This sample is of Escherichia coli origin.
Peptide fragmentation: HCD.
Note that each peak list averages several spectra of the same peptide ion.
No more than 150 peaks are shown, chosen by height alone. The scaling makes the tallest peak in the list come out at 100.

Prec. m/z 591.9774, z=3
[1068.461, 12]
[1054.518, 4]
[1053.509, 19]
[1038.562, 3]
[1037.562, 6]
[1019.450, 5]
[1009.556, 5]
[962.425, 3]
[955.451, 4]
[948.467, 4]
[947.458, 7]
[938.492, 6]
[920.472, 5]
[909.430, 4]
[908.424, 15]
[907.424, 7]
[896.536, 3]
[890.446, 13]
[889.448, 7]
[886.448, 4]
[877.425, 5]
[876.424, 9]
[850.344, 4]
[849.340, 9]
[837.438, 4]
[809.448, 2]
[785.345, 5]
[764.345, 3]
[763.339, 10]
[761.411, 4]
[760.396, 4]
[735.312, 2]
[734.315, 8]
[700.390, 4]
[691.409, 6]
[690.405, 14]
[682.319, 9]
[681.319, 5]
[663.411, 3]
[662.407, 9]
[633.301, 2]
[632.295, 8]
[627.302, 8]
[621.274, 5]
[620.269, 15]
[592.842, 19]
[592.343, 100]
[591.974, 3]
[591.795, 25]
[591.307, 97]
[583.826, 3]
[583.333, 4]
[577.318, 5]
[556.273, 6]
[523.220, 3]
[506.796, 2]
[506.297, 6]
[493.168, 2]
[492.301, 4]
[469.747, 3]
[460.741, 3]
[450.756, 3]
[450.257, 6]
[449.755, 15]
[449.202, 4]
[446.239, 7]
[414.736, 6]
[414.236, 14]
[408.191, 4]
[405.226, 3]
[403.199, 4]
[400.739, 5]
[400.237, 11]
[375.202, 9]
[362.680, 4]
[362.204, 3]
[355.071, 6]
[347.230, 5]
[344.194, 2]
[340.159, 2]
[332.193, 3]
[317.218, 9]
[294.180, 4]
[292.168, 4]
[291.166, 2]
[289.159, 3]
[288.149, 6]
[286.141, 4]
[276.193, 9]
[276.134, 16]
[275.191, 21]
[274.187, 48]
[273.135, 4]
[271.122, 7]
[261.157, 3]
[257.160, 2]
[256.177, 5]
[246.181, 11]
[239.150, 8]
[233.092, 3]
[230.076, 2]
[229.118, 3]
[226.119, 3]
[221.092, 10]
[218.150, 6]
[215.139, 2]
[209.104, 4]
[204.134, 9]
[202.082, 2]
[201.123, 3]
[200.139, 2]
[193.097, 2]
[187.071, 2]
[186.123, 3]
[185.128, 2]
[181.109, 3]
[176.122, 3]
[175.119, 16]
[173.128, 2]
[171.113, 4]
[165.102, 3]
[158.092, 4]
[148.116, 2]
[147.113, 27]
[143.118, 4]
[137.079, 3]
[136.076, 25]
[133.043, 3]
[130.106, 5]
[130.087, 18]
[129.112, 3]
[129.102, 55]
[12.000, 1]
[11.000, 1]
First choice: VRPHSIHALMGENGAGK
Confidence: 99%
Close rivals: -
Modified residues: none | Formula: C75H124N26O22S | Backbone bonds with an ion: 11 of 16 | Organism: Escherichia coli
Annotated peaks:
y1-H2O	129.102
y1	147.113
y1-NH3	130.087
b8++	449.755
b6	690.405
b7++	414.236
y8	763.339
a6	662.407
y9	876.424
y2	204.134
b2-NH3	239.150
y7	632.295
y10	947.458
y5	446.239
b8++ isotope	450.257
b7++ isotope	414.736
b6 isotope	691.409
b9++	506.297
y1-H2O isotope	130.106
y9 isotope	877.425
b2	256.177
b5	577.318
y10 isotope	948.467
b7-H2O++	405.226
y2-H2O	186.123
y4	332.193
b8++ 2nd isotope	450.756
b5++	289.159
imm. R	129.112
p+++	591.974
a6 isotope	663.411
y8 isotope	764.345
b7-H2O	809.448
y7 isotope	633.301
y1 isotope	148.116
y3-H2O	257.160
b9++ isotope	506.796